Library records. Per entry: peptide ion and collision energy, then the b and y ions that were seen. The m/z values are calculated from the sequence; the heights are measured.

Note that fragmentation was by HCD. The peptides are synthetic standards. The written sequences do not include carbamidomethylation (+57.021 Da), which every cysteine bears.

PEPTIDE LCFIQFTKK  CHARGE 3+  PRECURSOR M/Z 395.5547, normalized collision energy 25
147.1128: 10.9 = y1
262.1656: 4.9 = y4++
274.1220: 28.1 = b2
275.2078: 8.3 = y2
326.1949: 3.2 = y5++
376.2554: 15.5 = y3
382.7369: 10.2 = y6++
421.1904: 27.6 = b3
456.2711: 55.8 = y7++
523.3239: 44.5 = y4
534.2745: 10.7 = b4
536.2864: 100.0 = y8++
651.3824: 44.5 = y5
662.3331: 1.5 = b5
764.4665: 32.3 = y6
911.5349: 2.8 = y7

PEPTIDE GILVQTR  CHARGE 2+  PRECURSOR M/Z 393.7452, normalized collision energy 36
171.1128: 32.3 = b2
175.1190: 38.5 = y1
276.1666: 13.9 = y2
284.1969: 6.4 = b3
404.2252: 66.2 = y3
503.2936: 91.2 = y4
616.3777: 100.0 = y5

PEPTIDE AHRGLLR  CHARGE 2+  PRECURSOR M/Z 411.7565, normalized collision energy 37
175.1190: 100.0 = y1
209.1033: 78.5 = b2
268.1586: 17.5 = b5++
307.7085: 18.3 = y5++
365.2044: 11.3 = b3
376.2379: 21.6 = y6++
458.3085: 78.1 = y4
535.3099: 38.5 = b5
648.3940: 17.1 = b6

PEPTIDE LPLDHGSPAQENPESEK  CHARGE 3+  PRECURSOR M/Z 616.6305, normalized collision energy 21
147.1128: 12.8 = y1
211.1441: 14.4 = b2
276.1554: 5.6 = y2
295.1450: 13.8 = y5++
360.6874: 14.5 = b7++
363.1874: 11.6 = y3
416.6878: 9.9 = y7++
444.7323: 62.6 = b9++
480.7171: 38.2 = y8++
508.7616: 92.0 = b10++
564.7620: 98.1 = y10++
573.2829: 100.0 = b11++
589.2828: 89.5 = y5
630.3044: 80.7 = b12++
703.3257: 60.6 = y6
705.3182: 10.4 = y13++
720.3675: 49.7 = b7
819.3737: 43.5 = y15++
832.3683: 76.4 = y7
851.3893: 8.3 = b16++
867.9001: 75.1 = y16++
888.4574: 41.3 = b9
960.4269: 39.8 = y8
1016.5160: 8.0 = b10
1031.4640: 11.8 = y9